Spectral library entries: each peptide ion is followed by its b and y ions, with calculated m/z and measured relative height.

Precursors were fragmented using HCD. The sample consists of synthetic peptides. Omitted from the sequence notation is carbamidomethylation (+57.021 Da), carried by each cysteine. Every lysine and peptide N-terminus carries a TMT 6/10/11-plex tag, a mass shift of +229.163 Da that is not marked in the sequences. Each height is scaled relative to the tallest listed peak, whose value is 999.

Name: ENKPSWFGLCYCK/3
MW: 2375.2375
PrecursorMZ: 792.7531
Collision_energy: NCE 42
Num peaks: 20
268.657 20 y2++
376.276 669 y1
415.760 999 b3++
464.287 400 b4++
507.803 999 b5++
536.306 619 y2
600.843 160 b6++
674.377 120 b7++
699.370 280 y3
702.887 110 b8++
830.514 300 b3
859.400 220 y4
927.566 40 b4
972.484 50 y5
1014.598 110 b5
1029.506 140 y6
1176.574 60 y7
1200.678 20 b6
1347.746 20 b7
1404.768 20 b8

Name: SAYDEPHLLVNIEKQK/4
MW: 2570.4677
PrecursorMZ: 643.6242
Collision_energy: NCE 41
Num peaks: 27
317.202 80 b1
376.276 210 y1
388.239 160 b2
431.300 100 y3++
495.821 80 y4++
504.334 110 y2
515.246 440 b7++
551.303 190 b3
560.691 20 y10+++
571.788 90 b8++
609.385 300 y6++
628.330 30 b9++
658.919 340 y7++
666.330 949 b4
674.398 10 y13+++
715.461 370 y8++
734.885 10 b11++
772.003 200 y9++
795.372 999 b5
840.532 30 y10++
861.592 40 y3
892.425 170 b6
990.635 60 y4
1029.484 20 b7
1103.719 20 y5
1217.762 40 y6
1316.830 10 y7

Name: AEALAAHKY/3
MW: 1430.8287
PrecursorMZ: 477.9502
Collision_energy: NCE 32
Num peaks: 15
182.081 90 y1
301.207 40 b1
338.703 549 y3++
374.221 150 y4++
409.740 90 y5++
430.250 120 b2
447.256 140 b7++
501.287 569 b3
539.339 959 y2
614.371 749 b4
676.398 480 y3
685.408 999 b5
747.435 260 y4
756.445 989 b6
818.472 150 y5

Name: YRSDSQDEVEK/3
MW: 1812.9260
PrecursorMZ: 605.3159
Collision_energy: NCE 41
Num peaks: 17
275.171 130 b2++
376.200 839 b4++
376.276 759 y1
419.716 110 b5++
483.746 120 b6++
505.318 749 y2
541.259 999 b7++
604.387 320 y3
605.781 320 b8++
655.315 70 b9++
733.429 320 y4
751.394 220 b4
838.426 90 b5
848.456 160 y5
1063.547 140 y7
1081.511 260 b7
1210.554 110 b8

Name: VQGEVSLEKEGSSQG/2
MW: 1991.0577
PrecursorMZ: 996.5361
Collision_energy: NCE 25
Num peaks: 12
329.239 749 b1
457.297 500 b2
643.361 250 b4
714.927 250 b9++
742.430 250 b5
779.448 999 b10++
851.475 500 b12++
894.991 500 b13++
921.484 500 y7
959.020 749 b14++
1071.588 250 b8
1250.643 250 y10

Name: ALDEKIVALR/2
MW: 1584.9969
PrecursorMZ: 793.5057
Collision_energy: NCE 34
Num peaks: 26
175.119 699 y1
288.203 70 y2
301.207 350 b1
359.240 140 y3
414.291 160 b2
458.309 100 y4
464.829 140 y6++
508.313 60 b5++
529.350 999 y7++
564.855 140 b6++
571.393 60 y5
586.864 100 y8++
614.389 300 b7++
643.406 130 y9++
649.908 330 b8++
658.361 130 b4
706.450 430 b9++
928.651 150 y6
1015.619 60 b5
1057.693 360 y7
1128.703 100 b6
1172.720 100 y8
1227.771 70 b7
1285.804 90 y9
1298.808 100 b8
1411.892 180 b9

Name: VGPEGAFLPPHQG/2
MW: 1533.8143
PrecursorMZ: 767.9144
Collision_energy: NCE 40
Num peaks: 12
204.098 100 y2
329.239 310 b1
341.157 340 y3
386.260 190 b2
438.210 190 y4
483.313 20 b3
535.262 440 y5
612.355 150 b4
669.377 350 b5
740.414 999 b6
887.482 929 b7
1000.567 330 b8

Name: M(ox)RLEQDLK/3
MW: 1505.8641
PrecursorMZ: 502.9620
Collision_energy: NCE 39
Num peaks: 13
245.184 60 y2++
267.157 70 b2++
366.726 10 y4++
376.276 889 y1
377.206 30 b1
388.220 60 b4++
489.360 999 y2
509.763 130 b6++
565.840 350 y7++
604.387 260 y3
732.445 130 y4
861.488 40 y5
974.572 30 y6

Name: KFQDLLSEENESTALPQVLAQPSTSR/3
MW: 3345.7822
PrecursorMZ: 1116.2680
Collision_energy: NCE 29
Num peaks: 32
175.119 50 y1
489.295 150 b4++
545.837 40 b5++
547.283 280 y5
587.428 40 b1
592.325 90 y11++
602.379 80 b6++
645.895 70 b7++
675.342 80 y6
684.386 40 y13++
710.416 90 b8++
746.379 160 y7
774.937 160 b9++
831.959 90 b10++
859.463 170 y8
896.480 240 b11++
939.996 140 b12++
958.532 90 y9
977.582 100 b4
990.520 120 b13++
1026.038 210 b14++
1082.581 210 b15++
1086.590 50 y10
1090.666 40 b5
1183.643 999 y11
1290.782 30 b7
1296.727 140 y12
1367.764 90 y13
1419.825 40 b8
1468.812 50 y14
1548.867 40 b9
1555.844 60 y15

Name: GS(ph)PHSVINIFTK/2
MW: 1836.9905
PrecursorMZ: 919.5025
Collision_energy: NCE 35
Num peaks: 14
287.192 110 b1
376.276 999 y1
454.190 230 b2
477.323 250 y2
551.268 40 b8++
624.392 280 y3
688.302 40 b4
737.476 110 y4
851.519 240 y5
964.603 260 y6
1063.671 70 y7
1150.703 150 y8
1287.762 50 y9
1384.815 230 y10

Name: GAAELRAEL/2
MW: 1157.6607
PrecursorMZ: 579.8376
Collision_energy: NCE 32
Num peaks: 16
132.102 50 y1
261.145 20 y2
287.192 60 b1
332.182 30 y3
358.229 80 b2
414.250 330 b6++
429.266 110 b3
449.769 70 b7++
488.283 90 y4
514.290 480 b8++
558.308 999 b4
601.367 659 y5
671.393 110 b5
730.409 30 y6
801.446 50 y7
872.484 30 y8

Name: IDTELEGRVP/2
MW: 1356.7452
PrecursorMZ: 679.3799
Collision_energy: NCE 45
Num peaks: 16
116.071 380 y1
215.139 190 y2
343.254 270 b1
371.240 60 y3
428.262 559 y4
458.281 639 b2
557.304 80 y5
559.329 300 b3
572.314 220 b8++
688.371 999 b4
799.431 50 y7
801.456 320 b5
900.479 460 y8
930.498 200 b6
987.520 170 b7
1015.505 110 y9